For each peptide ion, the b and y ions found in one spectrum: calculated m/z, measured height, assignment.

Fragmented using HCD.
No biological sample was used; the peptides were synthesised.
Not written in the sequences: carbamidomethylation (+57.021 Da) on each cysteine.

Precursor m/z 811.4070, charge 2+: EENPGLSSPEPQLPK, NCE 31
147.113 = 27 <y1+>
244.166 = 99 <y2+>
259.092 = 35 <b2+>
357.250 = 21 <y3+>
373.135 = 16 <b3+>
448.248 = 6 <y8++>
527.210 = 10 <b5+>
582.361 = 91 <y5+>
625.343 = 53 <y12++>
640.294 = 11 <b6+>
808.456 = 87 <y7+>
895.488 = 57 <y8+>
982.520 = 100 <y9+>
1095.604 = 25 <y10+>
1152.626 = 29 <y11+>
1249.679 = 74 <y12+>

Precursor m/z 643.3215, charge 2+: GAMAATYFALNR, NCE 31
129.066 = 3 <b2+>
175.119 = 9 <y1+>
260.106 = 43 <b3+>
289.162 = 10 <y2+>
331.143 = 23 <b4+>
402.181 = 8 <b5+>
402.246 = 13 <y3+>
473.283 = 24 <y4+>
503.228 = 3 <b6+>
620.352 = 58 <y5+>
783.415 = 61 <y6+>
884.462 = 100 <y7+>
955.500 = 92 <y8+>
1026.537 = 56 <y9+>
1157.577 = 5 <y10+>

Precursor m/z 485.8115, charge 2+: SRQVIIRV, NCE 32
244.140 = 40 <b2+>
274.187 = 22 <y2+>
372.199 = 20 <b3+>
387.271 = 26 <y3+>
427.272 = 69 <b7++>
471.267 = 41 <b4+>
500.355 = 63 <y4+>
584.352 = 93 <b5+>
599.424 = 51 <y5+>
697.436 = 67 <b6+>
727.482 = 100 <y6+>

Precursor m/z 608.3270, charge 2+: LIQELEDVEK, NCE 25
147.113 = 8 <y1+>
227.175 = 62 <b2+>
276.155 = 9 <y2+>
355.234 = 24 <b3+>
366.692 = 7 <y6++>
375.224 = 8 <y3+>
484.277 = 13 <b4+>
490.251 = 21 <y4+>
495.243 = 69 <y8++>
551.785 = 16 <y9++>
597.361 = 4 <b5+>
619.293 = 28 <y5+>
726.403 = 2 <b6+>
732.377 = 29 <y6+>
861.420 = 50 <y7+>
940.499 = 1 <b8+>
989.479 = 100 <y8+>
1102.563 = 6 <y9+>

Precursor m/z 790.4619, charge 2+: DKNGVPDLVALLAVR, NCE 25
175.119 = 2 <y1+>
244.129 = 9 <b2+>
345.224 = 2 <y3+>
358.172 = 5 <b3+>
415.194 = 3 <b4+>
458.309 = 2 <y4+>
514.262 = 56 <b5+>
533.835 = 2 <y10++>
571.393 = 1 <y5+>
642.430 = 4 <y6+>
726.342 = 2 <b7+>
732.948 = 7 <y14++>
741.498 = 3 <y7+>
839.426 = 2 <b8+>
854.582 = 3 <y8+>
938.494 = 2 <b9+>
1066.662 = 100 <y10+>
1222.752 = 4 <y12+>
1336.795 = 4 <y13+>